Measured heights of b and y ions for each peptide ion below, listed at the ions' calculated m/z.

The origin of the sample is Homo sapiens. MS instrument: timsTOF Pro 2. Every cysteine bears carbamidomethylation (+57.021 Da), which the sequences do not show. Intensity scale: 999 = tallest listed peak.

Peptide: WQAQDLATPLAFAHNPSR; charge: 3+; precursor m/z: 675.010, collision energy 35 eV
315.145 999 b2
341.175 557 y6 2+
359.204 640 y3
386.182 534 b3
414.709 503 y7 2+
450.228 435 y8 2+
473.247 336 y4
506.770 397 y9 2+
514.241 366 b4
555.296 640 y10 2+
605.820 473 y11 2+
610.306 473 y5
629.268 160 b5
641.339 465 y12 2+
681.343 381 y6
697.881 450 y13 2+
742.352 175 b6
755.394 328 y14 2+
813.389 76 b7
819.423 427 y15 2+
828.411 801 y7
854.942 92 y16 2+
881.439 76 b16 2+
899.448 366 y8
914.437 76 b8
918.971 526 y17 2+
1012.532 214 y9
1109.585 191 y10
1210.633 168 y11
1281.670 114 y12

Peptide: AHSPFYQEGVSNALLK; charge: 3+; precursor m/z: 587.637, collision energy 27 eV
260.197 178 y2
296.135 415 b3
323.200 660 y6 2+
352.164 508 b6 2+
372.734 245 y7 2+
373.281 195 y3
401.245 483 y8 2+
416.193 635 b7 2+
444.318 178 y4
465.766 178 y9 2+
480.714 279 b8 2+
509.225 500 b9 2+
529.796 533 y10 2+
540.257 229 b5
558.361 584 y5
558.759 466 b10 2+
645.393 999 y6
694.815 372 b13 2+
703.320 415 b6
744.461 593 y7
751.357 85 b14 2+
801.483 703 y8
807.899 330 b15 2+
831.378 423 b7
930.525 677 y9
960.421 322 b8
1017.442 381 b9
1058.584 119 y10

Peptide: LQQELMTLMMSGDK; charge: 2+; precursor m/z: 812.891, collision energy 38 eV
242.150 523 b2
262.140 262 y2
319.161 331 y3
370.208 849 b3
406.193 908 y4
499.251 689 b4
537.234 684 y5
612.335 775 b5
668.274 999 y6
743.376 289 b6
781.358 337 y7
844.423 112 b7
882.406 796 y8
957.507 134 b8
1013.446 539 y9
1126.531 299 y10
1219.588 53 b10
1255.573 155 y11
1363.642 337 b12
1383.632 203 y12

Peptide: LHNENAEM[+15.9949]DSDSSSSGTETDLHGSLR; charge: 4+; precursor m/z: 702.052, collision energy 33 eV
432.257 517 y4
478.201 651 b8 2+
494.236 483 b4
569.315 225 y5
579.230 662 b10 2+
593.297 326 y11 2+
608.279 370 b5
636.743 573 b11 2+
636.813 382 y12 2+
679.316 258 b6
680.329 999 y13 2+
682.399 258 y6
723.845 584 y14 2+
767.361 640 y15 2+
808.358 270 b7
824.874 483 y16 2+
868.390 831 y17 2+
898.474 247 y8
1027.517 236 y9
1070.421 270 b9
1185.586 123 y11

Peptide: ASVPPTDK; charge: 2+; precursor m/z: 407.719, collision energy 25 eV
355.198 131 b4
363.187 261 y3
460.240 546 y4
557.293 999 y5
656.361 182 y6
743.393 56 y7

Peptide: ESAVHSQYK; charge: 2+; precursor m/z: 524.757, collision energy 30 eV
288.119 100 b3
310.176 135 y2
387.187 30 b4
438.235 235 y3
524.246 202 b5
525.267 265 y4
611.278 165 b6
662.326 999 y5
739.337 145 b7
761.394 232 y6
832.431 207 y7
902.400 155 b8
919.463 172 y8

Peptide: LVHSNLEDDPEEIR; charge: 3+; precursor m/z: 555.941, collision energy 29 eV
276.150 223 b5 2+
288.203 241 y2
322.174 578 y5 2+
332.692 337 b6 2+
350.219 518 b3
397.214 331 b7 2+
417.246 463 y3
437.251 301 b4
512.241 259 b9 2+
546.288 470 y4
551.294 740 b5
643.341 999 y5
664.378 614 b6
758.368 361 y6
793.420 235 b7
873.395 470 y7
908.447 120 b8
1023.474 301 b9

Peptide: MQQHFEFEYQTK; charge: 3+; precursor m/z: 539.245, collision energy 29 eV
248.160 473 y2
260.106 213 b2
263.116 269 b4 2+
270.145 217 y4 2+
336.650 356 b5 2+
376.219 878 y3
388.165 165 b3
401.171 187 b6 2+
408.200 265 y6 2+
474.705 96 b7 2+
525.224 686 b4
539.227 334 b8 2+
539.282 839 y4
546.256 265 y8 2+
614.785 769 y9 2+
620.758 209 b9 2+
668.325 999 y5
672.292 343 b5
678.815 482 y10 2+
684.788 117 b10 2+
735.311 226 b11 2+
742.844 521 y11 2+
801.335 539 b6
815.393 695 y6
944.436 452 y7
948.403 278 b7
1077.446 43 b8
1091.504 96 y8
1228.563 139 y9

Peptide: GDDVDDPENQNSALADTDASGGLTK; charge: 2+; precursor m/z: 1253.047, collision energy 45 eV
248.160 487 y2
288.083 375 b3
361.245 300 y3
387.151 637 b4
418.266 687 y4
475.287 524 y5
502.178 562 b5
562.320 524 y6
617.205 999 b6
633.357 300 y7
748.384 175 y8
843.300 350 b8
849.431 287 y9
957.343 262 b9
964.458 125 y10
1035.495 137 y11
1085.402 250 b10
1148.579 137 y12
1286.477 300 b12
1420.691 187 y15

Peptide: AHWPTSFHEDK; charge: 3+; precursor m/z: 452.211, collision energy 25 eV
209.103 197 b2
264.624 732 y4 2+
381.674 788 y6 2+
391.182 563 y3
395.183 633 b3
480.725 999 y8 2+
492.235 732 b4
528.241 295 y4
573.764 366 y9 2+
675.310 141 y5
680.315 338 b6
762.342 506 y6
863.389 310 y7
960.442 169 y8

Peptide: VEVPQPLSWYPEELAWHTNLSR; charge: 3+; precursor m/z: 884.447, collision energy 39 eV
229.118 809 b2
328.187 999 b3
364.196 523 y6 2+
425.239 257 b4
457.236 95 y7 2+
489.278 266 y4
492.754 466 y8 2+
549.296 495 y9 2+
553.298 523 b5
590.326 904 y5
650.351 209 b6
678.339 523 y11 2+
726.865 95 y12 2+
727.385 447 y6
763.435 105 b7
808.397 323 y13 2+
850.467 285 b8
901.436 504 y14 2+
913.464 228 y7
944.952 342 y15 2+
1036.546 114 b9
1050.021 304 y17 2+
1097.585 200 y9
1114.050 561 y18 2+
1162.577 657 y19 2+
1212.111 95 y20 2+

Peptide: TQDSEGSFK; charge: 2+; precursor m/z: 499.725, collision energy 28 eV
230.114 292 b2
294.181 487 y2
345.140 853 b3
381.213 512 y3
438.235 305 y4
567.277 305 y5
618.237 171 b6
654.309 244 y6
705.269 743 b7
769.336 999 y7
897.395 146 y8

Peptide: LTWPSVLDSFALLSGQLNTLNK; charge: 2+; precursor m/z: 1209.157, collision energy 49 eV
374.240 710 y3
475.287 999 y4
589.330 533 y5
684.372 222 b6
702.414 511 y6
797.456 466 b7
887.495 710 y8
912.483 932 b8
974.527 244 y9
1087.611 222 y10
1505.832 466 y14

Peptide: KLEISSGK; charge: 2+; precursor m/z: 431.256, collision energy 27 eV
204.134 102 y2
242.186 117 b2
291.166 242 y3
371.229 212 b3
378.198 523 y4
484.313 132 b4
491.282 341 y5
571.345 65 b5
620.325 518 y6
658.377 90 b6
715.398 87 b7
733.409 999 y7